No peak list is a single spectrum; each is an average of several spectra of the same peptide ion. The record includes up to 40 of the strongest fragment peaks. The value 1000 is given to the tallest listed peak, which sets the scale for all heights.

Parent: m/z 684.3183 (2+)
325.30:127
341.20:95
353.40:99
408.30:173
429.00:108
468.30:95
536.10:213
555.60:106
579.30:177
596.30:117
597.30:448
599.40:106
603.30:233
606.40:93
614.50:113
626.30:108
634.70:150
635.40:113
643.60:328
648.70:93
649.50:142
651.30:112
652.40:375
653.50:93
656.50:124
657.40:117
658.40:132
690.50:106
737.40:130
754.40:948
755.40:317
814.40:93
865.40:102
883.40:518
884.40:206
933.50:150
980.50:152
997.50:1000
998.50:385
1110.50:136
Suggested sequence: VGTINESMQNM(+15.99)K - firm, 98%
PTMs: oxidation on M11 | Molecular formula: C54H94N16O21S2 | Monoisotopic mass: 1366.6221 Da | Share of listed intensity explained: 58% | Backbone bonds with an ion: 6 of 11 | Protein: Protein lsd90 (lsd90, A9ZLL8)
Explained peaks:
| m/z | ion |
|---|---|
| 408.30 | y3 |
| 468.30 | b5-NH3 |
| 596.30 | b6-H2O |
| 597.30 | y10-H2O 2+ or b6-NH3 |
| 606.40 | y10 2+ |
| 614.50 | b6 |
| 737.40 | y6-NH3 |
| 754.40 | y6 |
| 755.40 | y6 isotope |
| 814.40 | b8-H2O |
| 865.40 | y7-H2O |
| 883.40 | y7 |
| 884.40 | y7 isotope |
| 997.50 | y8 |
| 998.50 | y8 isotope |
| 1110.50 | y9 |

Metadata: The origin of the sample is Schizosaccharomyces pombe. How were the ions fragmented? By CID. Fragment masses are of low resolution, good to about 0.5 m/z.